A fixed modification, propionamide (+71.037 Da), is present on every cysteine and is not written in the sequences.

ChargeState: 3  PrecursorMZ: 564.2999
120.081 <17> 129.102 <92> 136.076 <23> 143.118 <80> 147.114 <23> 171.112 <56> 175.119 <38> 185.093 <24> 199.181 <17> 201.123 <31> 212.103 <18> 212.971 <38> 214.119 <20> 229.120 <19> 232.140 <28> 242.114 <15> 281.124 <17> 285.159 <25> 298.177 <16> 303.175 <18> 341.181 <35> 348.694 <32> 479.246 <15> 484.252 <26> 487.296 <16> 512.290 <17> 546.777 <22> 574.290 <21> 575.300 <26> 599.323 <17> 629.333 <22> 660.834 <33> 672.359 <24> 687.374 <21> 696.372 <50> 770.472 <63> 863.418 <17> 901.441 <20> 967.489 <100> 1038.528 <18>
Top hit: AVNPSLAAPSSPSLSHR, 0.99
Modifications: none | Formula: C72H119N23O24 | Precursor mass error: -1.2 ppm | Intensity explained: 41% | Bonds covered: 8 of 16 | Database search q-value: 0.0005 | Protein match: Tensin-1 (TNS1, Q9GLM4) | Protein positions: 1347-1363 | Measured neutral mass: 1689.878 Da | Order not fixed by the main ion series: A1-V2, P4-A7, P9-S11, L14-H16
Peak labels: a2 143.118, b2 171.112, y1 175.119, b3 285.159, internal-PSL 298.177, y6 2+ 348.694, y9 2+ 484.252, y4 512.290, y11-NH3 2+ 546.777, y5 599.323, y6 696.372, y9 967.489, y10 1038.528

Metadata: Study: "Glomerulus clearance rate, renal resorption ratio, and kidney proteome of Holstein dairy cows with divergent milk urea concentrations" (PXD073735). Material from Bos taurus was analysed. The sample: strain: German Holstein; material: kidney cortex and medulla; medium: total mixed ration, 15% crude protein. Cleavage enzyme: trypsin. Acquisition was done on Q Exactive HF.